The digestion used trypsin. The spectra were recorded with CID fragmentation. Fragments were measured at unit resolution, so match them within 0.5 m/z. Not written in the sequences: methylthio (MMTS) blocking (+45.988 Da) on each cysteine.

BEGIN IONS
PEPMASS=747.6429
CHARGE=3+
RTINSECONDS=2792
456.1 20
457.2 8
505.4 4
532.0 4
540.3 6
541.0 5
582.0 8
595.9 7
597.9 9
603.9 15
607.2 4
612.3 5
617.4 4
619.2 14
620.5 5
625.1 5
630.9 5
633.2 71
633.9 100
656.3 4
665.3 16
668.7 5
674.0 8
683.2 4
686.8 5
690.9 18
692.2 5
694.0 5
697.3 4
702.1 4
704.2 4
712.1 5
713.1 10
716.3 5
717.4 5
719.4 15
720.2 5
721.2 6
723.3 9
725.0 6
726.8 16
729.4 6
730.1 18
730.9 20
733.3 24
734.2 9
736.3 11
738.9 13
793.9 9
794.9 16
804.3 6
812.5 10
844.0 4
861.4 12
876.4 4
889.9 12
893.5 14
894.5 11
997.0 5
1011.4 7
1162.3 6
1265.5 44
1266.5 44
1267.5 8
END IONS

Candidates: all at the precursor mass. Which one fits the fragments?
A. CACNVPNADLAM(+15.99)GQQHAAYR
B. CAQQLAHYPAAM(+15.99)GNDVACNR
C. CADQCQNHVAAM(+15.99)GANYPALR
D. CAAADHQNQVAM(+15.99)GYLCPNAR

C fits best. The b and y ion matches total 4 for A, 4 for B, 15 for C and 3 for D.

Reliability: near certain, 99%
Explained peaks: 733.3 = y(6)+; 456.1 = y(4)+; 690.9 = b(12)++; 719.4 = b(13)++; 893.5 = b(16)++; 619.2 = y(5)+; 861.4 = y(8)+; 713.1 = a(6)+; 734.2 = y(6)+ M+1; 457.2 = y(4)+ M+1; 804.3 = y(7)+; 540.3 = y(10)++; 1162.3 = b(10)+; 694.0 = y(13)++; 716.3 = y(6)-NH3+